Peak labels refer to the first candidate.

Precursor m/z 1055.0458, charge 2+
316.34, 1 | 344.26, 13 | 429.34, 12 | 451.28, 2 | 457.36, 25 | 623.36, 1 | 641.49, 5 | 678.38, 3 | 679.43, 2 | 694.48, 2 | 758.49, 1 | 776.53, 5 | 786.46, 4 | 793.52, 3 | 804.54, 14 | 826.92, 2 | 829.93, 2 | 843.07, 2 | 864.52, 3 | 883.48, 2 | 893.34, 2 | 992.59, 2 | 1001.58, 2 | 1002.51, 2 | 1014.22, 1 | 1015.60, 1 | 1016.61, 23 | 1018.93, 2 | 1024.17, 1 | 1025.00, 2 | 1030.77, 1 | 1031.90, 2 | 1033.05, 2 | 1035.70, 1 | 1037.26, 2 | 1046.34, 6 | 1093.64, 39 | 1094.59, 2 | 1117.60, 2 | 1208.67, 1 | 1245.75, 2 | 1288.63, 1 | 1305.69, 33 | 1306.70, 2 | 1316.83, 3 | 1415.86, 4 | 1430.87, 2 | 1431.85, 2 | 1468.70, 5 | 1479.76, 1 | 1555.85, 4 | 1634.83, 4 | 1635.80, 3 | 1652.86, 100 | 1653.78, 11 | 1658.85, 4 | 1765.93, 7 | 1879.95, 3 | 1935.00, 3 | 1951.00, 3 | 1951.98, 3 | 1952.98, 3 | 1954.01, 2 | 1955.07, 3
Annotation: b1 (344.26); a2 (429.34); b2 (457.36); b4 (641.49); y5 (694.48); b5-H2O (786.46); y6 (793.52); b5 (804.54); y7 (864.52); b7 (1016.61); precursor-H2O²⁺ (1046.34); y9 (1093.64); y9 iso1 (1094.59); b8 (1117.60); b9 (1245.75); y11 (1305.69); y11 iso1 (1306.70); b10 (1316.83); b11 (1415.86); y12 (1468.70); y13 (1555.85); y14-H2O (1634.83); y14 (1652.86); y14 iso1 (1653.78); b13 (1658.85); y15 (1765.93); b15 (1935.00)
Proposed peptide: [TMT6plex]-NIPSYPDTQAVNEYLR - firm, 99%
Mods: a TMT 6/10/11-plex tag on the N-terminus; Monoisotopic mass: 2108.0741 Da; Precursor mass error: +1.4 ppm; Backbone bonds with an ion: 12 of 15; From protein: Alsin (ALS2, Q96Q42); Protein positions: 335-350; Organism: Homo sapiens; Residues whose order the peaks leave open: P6-D7, N12-E13, Y14-L15

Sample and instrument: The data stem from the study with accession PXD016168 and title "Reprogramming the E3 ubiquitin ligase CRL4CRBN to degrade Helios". Sample source (organism): Homo sapiens. Conditions of this sample: run type: fraction series; strain: Jurkat; material: cells; health: T-cell acute lymphoblastic leukemia cell line; time: 4 hours; tmt channels: vehicle (DMSO) x3, ALV1 1 µM, ALV2 1 µM; fraction: 8. Protein digestion was performed with trypsin. Fragmentation: CID; instrument: Orbitrap Fusion Lumos. Expect fragment mass errors of up to 0.5 m/z.